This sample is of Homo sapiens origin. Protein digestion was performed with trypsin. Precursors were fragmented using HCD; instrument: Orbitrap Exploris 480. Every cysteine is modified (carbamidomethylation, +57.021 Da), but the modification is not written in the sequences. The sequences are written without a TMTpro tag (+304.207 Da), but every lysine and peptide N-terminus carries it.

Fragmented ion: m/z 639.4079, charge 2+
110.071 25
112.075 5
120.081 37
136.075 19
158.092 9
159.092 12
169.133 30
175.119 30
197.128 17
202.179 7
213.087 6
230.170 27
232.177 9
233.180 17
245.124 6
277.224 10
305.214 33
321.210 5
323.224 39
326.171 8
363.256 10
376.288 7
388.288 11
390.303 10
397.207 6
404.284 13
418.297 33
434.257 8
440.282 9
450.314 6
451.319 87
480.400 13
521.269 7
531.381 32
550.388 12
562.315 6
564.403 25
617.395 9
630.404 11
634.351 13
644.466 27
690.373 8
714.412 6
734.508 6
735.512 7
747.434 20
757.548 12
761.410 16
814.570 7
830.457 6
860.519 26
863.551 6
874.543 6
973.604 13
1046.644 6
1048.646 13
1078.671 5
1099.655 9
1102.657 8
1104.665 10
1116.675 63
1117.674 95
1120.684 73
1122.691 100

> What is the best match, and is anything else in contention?
LLIIGTTSR (0.99)

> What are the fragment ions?
y1 175.119
y5 521.269
y6 634.351
y7 747.434
y8 860.519
b1 418.297
b2 531.381
b3 644.466
b4 757.548
b5 814.570
y1-17 158.092
y2-17 245.124
a1 390.303
precursor-18^2 630.404
tag ion 305.214